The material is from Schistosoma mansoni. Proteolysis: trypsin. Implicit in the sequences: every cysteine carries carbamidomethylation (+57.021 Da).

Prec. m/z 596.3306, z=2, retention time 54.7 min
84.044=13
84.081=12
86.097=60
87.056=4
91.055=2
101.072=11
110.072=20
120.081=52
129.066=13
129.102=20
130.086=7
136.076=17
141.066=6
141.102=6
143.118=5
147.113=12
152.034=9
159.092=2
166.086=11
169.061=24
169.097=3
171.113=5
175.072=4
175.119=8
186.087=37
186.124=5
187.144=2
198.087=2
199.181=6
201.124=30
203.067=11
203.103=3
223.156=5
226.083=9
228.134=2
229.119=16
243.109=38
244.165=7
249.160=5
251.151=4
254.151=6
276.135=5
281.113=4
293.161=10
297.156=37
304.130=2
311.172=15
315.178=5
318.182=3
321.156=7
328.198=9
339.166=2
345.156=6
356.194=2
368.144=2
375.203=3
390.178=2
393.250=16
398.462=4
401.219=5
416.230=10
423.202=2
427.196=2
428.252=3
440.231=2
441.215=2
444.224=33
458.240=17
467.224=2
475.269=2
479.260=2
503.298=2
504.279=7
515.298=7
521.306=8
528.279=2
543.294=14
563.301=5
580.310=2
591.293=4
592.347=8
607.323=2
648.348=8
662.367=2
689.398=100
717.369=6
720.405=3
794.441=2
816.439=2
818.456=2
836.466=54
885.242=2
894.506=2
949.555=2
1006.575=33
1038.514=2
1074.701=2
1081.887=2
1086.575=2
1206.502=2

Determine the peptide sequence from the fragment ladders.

In neutral form, the 2+ precursor at m/z 596.3306 has a mass of 1190.647 Da.

y ladder, starting at 19.018 for water plus a proton, read from the C-terminus:
y1 147.113: +128.095 = K
y3 393.250: +246.137 = a gap (could be F + V, in either order)
y4 521.306: +128.056 = Q
y5 592.347: +71.041 = A
y6 689.398: +97.051 = P
y7 836.466: +147.068 = F
y8 949.555: +113.089 = L/I
y9 1006.575: +57.020 = G
MH+ - last y ion: 185.08 = a gap (could be A + N, or G + Q, in either order)

From a start of one proton (1.007), the b ions read from the N-terminal end:
b2 186.087: +185.080 = a gap (could be A + N, or G + Q, in either order)
b3 243.109: +57.022 = G
b4 356.194: +113.085 = L/I

Sequence with mass gaps: <185.080>GLFPAQ<246.137>K. Leu and Ile weigh the same, so both are written L.

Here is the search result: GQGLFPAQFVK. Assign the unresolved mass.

185.080: GQ, 185.080 by calculation
246.137: FV, 246.137 by calculation
Peptide mass: 1190.645 Da (calculated).

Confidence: secure, 99%
Explained peaks: 84.044 = Q-NH3 immonium | 84.081 = K-NH3 immonium | 86.097 = L/I immonium | 101.072 = Q immonium | 120.081 = F immonium | 129.102 = y1-H2O | 130.086 = y1-NH3 | 141.102 = int PA-CO | 143.118 = int GL-CO | 147.113 = y1 | 169.061 = b2-NH3 | 169.097 = int PA | 171.113 = int GL | 186.087 = b2 | 226.083 = b3-NH3 | 243.109 = b3 | 276.135 = int QF | 297.156 = int PAQ | 318.182 = int GLF | 328.198 = a4 | 339.166 = b4-NH3 | 356.194 = b4 | 375.203 = int QFV | 393.250 = y3 | 444.224 = int FPAQ | 503.298 = y4-H2O | 504.279 = y4-NH3 | 521.306 = y4 | 543.294 = int PAQFV | 592.347 = y5 | 689.398 = y6 | 836.466 = y7 | 949.555 = y8 | 1006.575 = y9